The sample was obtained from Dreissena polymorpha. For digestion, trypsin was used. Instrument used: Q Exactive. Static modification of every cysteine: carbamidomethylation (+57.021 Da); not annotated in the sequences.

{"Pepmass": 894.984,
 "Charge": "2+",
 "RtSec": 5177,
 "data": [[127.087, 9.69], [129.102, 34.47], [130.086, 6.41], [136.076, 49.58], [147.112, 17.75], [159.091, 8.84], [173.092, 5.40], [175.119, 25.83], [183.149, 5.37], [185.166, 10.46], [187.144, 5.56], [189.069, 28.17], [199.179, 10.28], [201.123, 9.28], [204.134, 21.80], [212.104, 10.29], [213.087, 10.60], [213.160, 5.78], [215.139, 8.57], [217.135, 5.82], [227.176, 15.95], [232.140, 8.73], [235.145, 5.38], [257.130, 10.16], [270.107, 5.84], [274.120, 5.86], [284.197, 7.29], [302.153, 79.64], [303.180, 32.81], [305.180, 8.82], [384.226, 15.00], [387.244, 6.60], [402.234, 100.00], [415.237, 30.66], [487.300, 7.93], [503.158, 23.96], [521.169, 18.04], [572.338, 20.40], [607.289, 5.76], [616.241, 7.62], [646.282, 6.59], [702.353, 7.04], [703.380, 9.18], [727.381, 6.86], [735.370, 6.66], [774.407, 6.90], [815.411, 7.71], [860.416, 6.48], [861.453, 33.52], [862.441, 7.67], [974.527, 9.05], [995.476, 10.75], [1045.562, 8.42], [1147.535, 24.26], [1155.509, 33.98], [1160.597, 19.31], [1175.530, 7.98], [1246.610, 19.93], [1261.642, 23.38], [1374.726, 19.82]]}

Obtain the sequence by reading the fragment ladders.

Given a precursor m/z of 894.984 and a charge of 2+, the neutral mass equals 1787.953 Da.

y series from the C-terminal end, starting value H2O + H+ (19.018):
y1 147.112: +128.094 = K
y2 204.134: +57.022 = G
y3 305.180: +101.046 = T
y4 402.234: +97.054 = P
y6 572.338: +170.104 = possibly A + V, or G + L/I (order not shown)
y7 703.380: +131.042 = M
y8 774.407: +71.027 = A
y9 861.453: +87.046 = S
y10 974.527: +113.074 = L/I
y11 1045.562: +71.035 = A
y12 1160.597: +115.035 = D
y13 1261.642: +101.045 = T
y14 1374.726: +113.084 = L/I
From the final y ion to the whole peptide (MH+): 414.23 = a gap that this step does not resolve

b ions read from the N-terminal end; the starting point is a proton (1.007):
b2 189.069: +188.062 = possibly G + M, or S + T (order not shown)
b3 302.153: +113.084 = L/I
b4 415.237: +113.084 = L/I

The steps fix [188.062 Da]LLLTDALSAM[170.104 Da]PTGK, where a mass stands for residues that they leave open. L is written for L/I.

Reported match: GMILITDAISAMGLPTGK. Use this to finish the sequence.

The gap of 188.062 is GM, calculated 188.062.
The gap of 170.104 is GL, calculated 170.106.
Total: 1787.953 Da calculated, 1787.953 Da from the precursor.

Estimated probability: 99%
Matched peaks:
y1-H2O	129.102
y1-NH3	130.086
y1	147.112
int IT-CO	187.144
b2	189.069
int IL-CO	199.179
int IS	201.123
y2	204.134
int IT	215.139
int IL	227.176
b3	302.153
y3	305.180
y4-H2O	384.226
a4	387.244
y4	402.234
b4	415.237
y6	572.338
y7	703.380
y8	774.407
y9	861.453
y10	974.527
y11	1045.562
y12	1160.597
y13	1261.642
y14	1374.726